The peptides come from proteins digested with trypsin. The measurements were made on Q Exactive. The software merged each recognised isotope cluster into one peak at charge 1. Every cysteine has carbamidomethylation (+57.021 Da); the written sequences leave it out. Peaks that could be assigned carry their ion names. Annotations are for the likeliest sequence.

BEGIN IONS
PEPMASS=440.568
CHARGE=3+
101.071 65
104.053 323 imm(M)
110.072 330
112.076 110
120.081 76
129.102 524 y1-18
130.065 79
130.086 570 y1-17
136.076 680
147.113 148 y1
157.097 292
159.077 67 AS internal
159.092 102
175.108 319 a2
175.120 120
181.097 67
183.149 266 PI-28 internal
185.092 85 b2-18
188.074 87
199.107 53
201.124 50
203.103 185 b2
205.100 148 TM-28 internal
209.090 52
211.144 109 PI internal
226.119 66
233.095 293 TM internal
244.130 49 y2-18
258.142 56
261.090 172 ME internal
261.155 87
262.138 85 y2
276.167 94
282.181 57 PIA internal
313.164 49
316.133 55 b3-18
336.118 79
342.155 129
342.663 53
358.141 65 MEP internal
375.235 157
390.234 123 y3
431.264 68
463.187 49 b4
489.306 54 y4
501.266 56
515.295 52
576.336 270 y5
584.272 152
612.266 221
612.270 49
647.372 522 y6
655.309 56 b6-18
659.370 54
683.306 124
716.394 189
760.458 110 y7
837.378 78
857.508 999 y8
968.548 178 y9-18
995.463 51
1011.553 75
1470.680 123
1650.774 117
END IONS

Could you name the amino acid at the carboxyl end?
Lysine, K.

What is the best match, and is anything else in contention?
TTMEPIASVKDK
Confidence: 99%

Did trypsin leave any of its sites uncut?
The sequence shows 1: after K10.

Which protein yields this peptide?
Perilipin (NEMVEDRAFT_v1g237612, A7SZB9), residues 301 to 312.

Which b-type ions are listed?
b2 and b4.

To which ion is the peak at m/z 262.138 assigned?
The annotation at m/z 262.138 is y2, which stands for the last 2 residues (DK), charge 1+.